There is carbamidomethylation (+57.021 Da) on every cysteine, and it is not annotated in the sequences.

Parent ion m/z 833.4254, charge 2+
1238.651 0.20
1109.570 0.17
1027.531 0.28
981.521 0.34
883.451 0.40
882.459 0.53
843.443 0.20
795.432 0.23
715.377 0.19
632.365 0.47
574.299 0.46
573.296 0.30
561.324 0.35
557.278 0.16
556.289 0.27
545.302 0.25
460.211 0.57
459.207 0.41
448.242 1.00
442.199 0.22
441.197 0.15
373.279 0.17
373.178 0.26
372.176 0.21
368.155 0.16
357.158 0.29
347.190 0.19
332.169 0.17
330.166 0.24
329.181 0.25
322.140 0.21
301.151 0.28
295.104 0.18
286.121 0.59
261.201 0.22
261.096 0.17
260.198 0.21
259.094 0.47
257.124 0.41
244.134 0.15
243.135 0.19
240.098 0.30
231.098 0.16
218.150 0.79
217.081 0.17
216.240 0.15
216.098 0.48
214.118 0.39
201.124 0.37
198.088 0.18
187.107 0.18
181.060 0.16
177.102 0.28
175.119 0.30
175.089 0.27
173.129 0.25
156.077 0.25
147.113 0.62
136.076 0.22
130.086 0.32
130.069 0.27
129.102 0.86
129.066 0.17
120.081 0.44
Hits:
1) GGVSQQQVSYAITEAK | 0.99
Molecular formula: C71H116N20O26
Calculated monoisotopic mass: 1664.8370 Da
Precursor error: -0.4 ppm
Backbone bonds with an ion: 12 of 15
Source protein: Argininosuccinate lyase (argH, B4F1G9)
Position in protein: 438-453
Residues the ladder does not order: G1-V3
Ions assigned:
m/z 448.242: y4
m/z 129.102: y1-H2O
m/z 218.150: y2
m/z 147.113: y1
m/z 882.459: y8
m/z 632.365: y6
m/z 214.118: b3
m/z 201.124: y2-NH3
m/z 561.324: y5
m/z 981.521: y9
m/z 130.086: y1-NH3
m/z 301.151: b4
m/z 329.181: y3-H2O
m/z 330.166: y3-NH3
m/z 795.432: y7
m/z 136.076: imm Y
m/z 322.140: internal SYA
m/z 347.190: y3
m/z 1109.570: y10
m/z 557.278: b6

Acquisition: Organisms in this study: Candida albicans and Proteus mirabilis HI4320. Sample conditions: strain: HI4320; medium: KBM cell culture medium; treatment: none (unconditioned medium); time: 5 h. Protease used: trypsin. Measurements were performed with Q Exactive HF as the instrument.